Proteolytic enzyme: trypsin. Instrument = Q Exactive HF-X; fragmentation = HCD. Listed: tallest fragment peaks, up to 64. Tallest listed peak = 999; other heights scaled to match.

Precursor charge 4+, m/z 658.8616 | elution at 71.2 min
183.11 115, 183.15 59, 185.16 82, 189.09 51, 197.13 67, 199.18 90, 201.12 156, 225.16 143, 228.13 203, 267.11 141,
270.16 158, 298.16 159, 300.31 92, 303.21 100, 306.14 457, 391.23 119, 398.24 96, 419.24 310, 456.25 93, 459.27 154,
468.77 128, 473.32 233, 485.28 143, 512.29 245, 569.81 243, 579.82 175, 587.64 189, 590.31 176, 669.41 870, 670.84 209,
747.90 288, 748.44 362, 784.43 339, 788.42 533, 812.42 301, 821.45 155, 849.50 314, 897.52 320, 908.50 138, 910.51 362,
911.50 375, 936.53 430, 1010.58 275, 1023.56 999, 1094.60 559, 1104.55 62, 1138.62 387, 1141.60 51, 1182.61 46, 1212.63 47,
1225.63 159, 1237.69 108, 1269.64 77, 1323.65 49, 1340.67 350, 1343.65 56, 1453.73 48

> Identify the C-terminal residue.
That is arginine (R).

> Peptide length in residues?
26 amino acid residues.

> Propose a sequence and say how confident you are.
GLVGAVTRPTGGIIDMASSTFQGIKR (prob. 0.99)

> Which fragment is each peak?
[(303.21, "y2 +KR"), (473.32, "y4 +GI"), (849.50, "y7 +TFQ"), (936.53, "y8 +S"), (468.77, "y8^2+"), (1023.56, "y9 +S"), (512.29, "y9^2+"), (1094.60, "y10 +A"), (1225.63, "y11 +M"), (1340.67, "y12 +D"), (670.84, "y12^2+"), (812.42, "y15^2+ +GII"), (788.42, "y23^3+"), (821.45, "y24^3+ +V"), (398.24, "b5"), (1323.65, "y12-NH3"), (183.11, "internal VT-H2O"), (189.09, "internal ST"), (201.12, "internal VT"), (228.13, "internal VGA")]